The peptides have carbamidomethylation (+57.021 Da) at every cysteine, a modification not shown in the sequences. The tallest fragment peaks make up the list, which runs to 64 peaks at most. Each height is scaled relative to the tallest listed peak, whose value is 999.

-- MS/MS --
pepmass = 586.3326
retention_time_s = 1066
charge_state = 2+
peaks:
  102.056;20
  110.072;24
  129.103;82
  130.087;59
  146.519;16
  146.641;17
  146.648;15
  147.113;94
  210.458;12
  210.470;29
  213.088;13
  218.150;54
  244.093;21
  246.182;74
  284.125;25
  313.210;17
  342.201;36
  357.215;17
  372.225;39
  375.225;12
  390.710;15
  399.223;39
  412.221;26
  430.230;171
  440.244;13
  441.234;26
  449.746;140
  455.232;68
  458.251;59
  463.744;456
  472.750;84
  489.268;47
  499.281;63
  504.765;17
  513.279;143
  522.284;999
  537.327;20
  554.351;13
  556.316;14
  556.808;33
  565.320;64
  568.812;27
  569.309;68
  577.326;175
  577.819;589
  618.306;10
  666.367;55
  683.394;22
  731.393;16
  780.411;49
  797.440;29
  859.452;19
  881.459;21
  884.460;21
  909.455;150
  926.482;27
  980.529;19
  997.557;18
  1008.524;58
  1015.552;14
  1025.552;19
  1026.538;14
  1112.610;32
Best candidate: RRQLENEVK, 99%
Formula: C48H86N18O16 | Monoisotopic mass: 1170.6469 Da | Precursor mass error: +3.2 ppm | Share of listed intensity explained: 58% | Backbone bonds with an ion: 8 of 8 | Protein's organism: Homo sapiens | Precursor neutral mass: 1170.651 Da | Residues whose order the peaks leave open: none
Peak identities: 102.056 is Imm-E, 129.103 is y1-H2O+, 130.087 is y1-NH3+, 147.113 is y1+, 244.093 is EN internal, 246.182 is y2+, 313.210 is b2+, 342.201 is b5++, 357.215 is y3-H2O+, 375.225 is y3+, 390.710 is b6-NH3++, 399.223 is b6++, 430.230 is y7++, 455.232 is b7-NH3++, 463.744 is b7++, 489.268 is y4+, 504.765 is b8-NH3++, 513.279 is b8++, 537.327 is b4-NH3+, 554.351 is b4+, 577.326 is precursor-H2O++, 577.819 is precursor-NH3++, 618.306 is y5+, 666.367 is b5-NH3+, 683.394 is b5+, 731.393 is y6+, 780.411 is b6-NH3+, 797.440 is b6+, 859.452 is y7+, 909.455 is b7-NH3+, 926.482 is b7+, 997.557 is a8+, 1008.524 is b8-NH3+, 1015.552 is y8+, 1025.552 is b8+

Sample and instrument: Source organism: Homo sapiens. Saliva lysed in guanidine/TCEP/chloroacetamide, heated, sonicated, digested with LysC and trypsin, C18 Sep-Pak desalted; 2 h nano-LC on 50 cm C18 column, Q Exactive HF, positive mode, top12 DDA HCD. Sample conditions: material: stimulated saliva; extract: LysC and trypsin digest; method: nano-LC C18 reversed phase, Q Exactive HF, top12 DDA HCD. Proteins were subjected to digestion with trypsin. Fragmentation method: HCD.